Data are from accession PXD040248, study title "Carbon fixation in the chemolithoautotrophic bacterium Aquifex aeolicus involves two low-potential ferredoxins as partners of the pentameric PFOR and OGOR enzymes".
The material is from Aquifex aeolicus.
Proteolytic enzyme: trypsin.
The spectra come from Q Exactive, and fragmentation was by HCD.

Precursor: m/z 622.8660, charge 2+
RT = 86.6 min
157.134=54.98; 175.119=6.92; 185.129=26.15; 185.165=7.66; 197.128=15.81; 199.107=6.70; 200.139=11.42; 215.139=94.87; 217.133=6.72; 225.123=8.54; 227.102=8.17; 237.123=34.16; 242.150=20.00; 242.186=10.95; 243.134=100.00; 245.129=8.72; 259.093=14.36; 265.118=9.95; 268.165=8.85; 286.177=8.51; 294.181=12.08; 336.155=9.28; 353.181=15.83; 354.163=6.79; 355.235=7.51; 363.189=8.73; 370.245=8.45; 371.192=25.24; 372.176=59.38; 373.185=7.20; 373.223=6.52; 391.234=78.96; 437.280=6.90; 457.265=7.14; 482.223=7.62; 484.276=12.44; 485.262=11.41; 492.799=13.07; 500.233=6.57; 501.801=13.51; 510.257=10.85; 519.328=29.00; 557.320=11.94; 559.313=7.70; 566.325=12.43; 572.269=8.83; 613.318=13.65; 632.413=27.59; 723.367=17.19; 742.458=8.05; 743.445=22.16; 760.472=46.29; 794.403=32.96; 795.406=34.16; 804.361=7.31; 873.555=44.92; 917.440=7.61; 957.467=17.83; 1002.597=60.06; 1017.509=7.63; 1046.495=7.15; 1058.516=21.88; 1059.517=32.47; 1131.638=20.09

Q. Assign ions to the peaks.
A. 215.139 (a2), 217.133 (int PF-28), 225.123 (b2-18), 242.150 (int IQ), 242.186 (int LK), 243.134 (b2), 245.129 (int PF), 259.093 (int EE), 294.181 (y2), 353.181 (int EIQ-18), 354.163 (b3-18), 355.235 (int IQL), 370.245 (int QLK), 371.192 (int EIQ), 372.176 (b3), 373.223 (y3-18), 391.234 (y3), 437.280 (y7(2+)), 457.265 (a4), 484.276 (int EIQL), 485.262 (b4), 492.799 (y8-18(2+)), 500.233 (int EEIQ), 501.801 (y8(2+)), 519.328 (y4), 557.320 (y9-18(2+)), 566.325 (y9(2+)), 613.318 (b5), 632.413 (y5), 743.445 (y6-17), 760.472 (y6), 873.555 (y7), 1002.597 (y8), 1131.638 (y9)

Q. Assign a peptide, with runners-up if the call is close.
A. LEEIQLKPFK
Confidence: 0.99
Another precursor seems to contribute: AITYAVNFSEK/2 at m/z 621.82, with 185.129 (b2), 286.177 (b3), 363.189 (y3), 510.257 (y4), 723.367 (y6), 794.403 (y7), 957.467 (y8), 1058.516 (y9)